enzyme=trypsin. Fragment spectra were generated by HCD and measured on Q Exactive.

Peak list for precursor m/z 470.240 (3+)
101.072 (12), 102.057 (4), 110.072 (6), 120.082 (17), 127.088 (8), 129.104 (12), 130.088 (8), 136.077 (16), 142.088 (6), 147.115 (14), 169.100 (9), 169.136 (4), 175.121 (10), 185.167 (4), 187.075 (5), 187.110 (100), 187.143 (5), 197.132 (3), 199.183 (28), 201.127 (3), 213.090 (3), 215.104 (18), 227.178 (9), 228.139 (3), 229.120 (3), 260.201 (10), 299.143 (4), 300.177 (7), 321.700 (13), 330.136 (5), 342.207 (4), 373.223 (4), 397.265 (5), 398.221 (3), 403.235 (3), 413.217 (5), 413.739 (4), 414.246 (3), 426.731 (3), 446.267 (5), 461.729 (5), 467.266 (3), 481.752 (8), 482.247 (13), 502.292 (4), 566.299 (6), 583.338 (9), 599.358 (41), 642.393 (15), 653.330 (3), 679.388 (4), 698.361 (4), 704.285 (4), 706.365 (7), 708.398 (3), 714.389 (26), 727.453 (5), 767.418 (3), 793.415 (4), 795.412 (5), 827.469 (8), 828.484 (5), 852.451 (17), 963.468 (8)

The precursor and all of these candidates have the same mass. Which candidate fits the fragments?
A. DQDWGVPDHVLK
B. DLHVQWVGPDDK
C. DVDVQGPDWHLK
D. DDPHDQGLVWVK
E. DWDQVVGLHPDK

Option C: DVDVQGPDWHLK.

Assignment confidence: confident, 99%
Labelled peaks: [(101.072, "Q immonium"), (110.072, "H immonium"), (129.104, "y1-18"), (130.088, "y1-17"), (147.115, "y1"), (187.110, "a2"), (215.104, "b2"), (260.201, "y2"), (330.136, "b3"), (397.265, "y3"), (398.221, "y6^2"), (426.731, "y7^2"), (481.752, "y8-18^2"), (482.247, "y8-17^2"), (566.299, "y4-17"), (583.338, "y4"), (698.361, "y5"), (795.412, "y6"), (852.451, "y7"), (963.468, "y8-17")]